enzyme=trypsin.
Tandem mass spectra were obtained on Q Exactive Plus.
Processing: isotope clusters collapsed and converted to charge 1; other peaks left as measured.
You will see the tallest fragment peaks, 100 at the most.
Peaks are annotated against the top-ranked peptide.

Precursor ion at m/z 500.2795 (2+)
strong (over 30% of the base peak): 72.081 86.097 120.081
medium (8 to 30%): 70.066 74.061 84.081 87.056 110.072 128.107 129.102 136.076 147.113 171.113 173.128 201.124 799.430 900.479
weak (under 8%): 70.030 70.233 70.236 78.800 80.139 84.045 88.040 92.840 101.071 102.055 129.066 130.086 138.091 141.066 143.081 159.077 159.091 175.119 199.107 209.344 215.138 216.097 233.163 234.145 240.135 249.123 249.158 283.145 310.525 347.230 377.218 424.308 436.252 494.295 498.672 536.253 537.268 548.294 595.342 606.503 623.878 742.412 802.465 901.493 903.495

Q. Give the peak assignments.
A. 72.081 V immonium, 74.061 T immonium, 84.081 K-NH3 immonium, 86.097 L/I immonium, 120.081 F immonium, 129.102 y1-H2O, 130.086 y1-NH3, 141.066 internal TG-H2O, 147.113 y1, 159.077 internal TG, 173.128 a2, 201.124 b2, 234.145 y2, 240.135 b3-H2O, 249.123 internal FT, 347.230 y3, 494.295 y4, 595.342 y5, 742.412 y6, 799.430 y7, 900.479 y8

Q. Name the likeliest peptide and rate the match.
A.
1. VTGFTFLSK (very strong, 99%)

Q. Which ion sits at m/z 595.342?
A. You are looking at y5 at m/z 595.342, which corresponds to the last 5 residues (TFLSK), charge 1+.

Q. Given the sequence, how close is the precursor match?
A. We calculate m/z 500.2791, so the error is +0.8 ppm.

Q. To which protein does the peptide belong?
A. Lysine--tRNA ligase (lysS, A0A1M6S5N8), residues 126 to 134.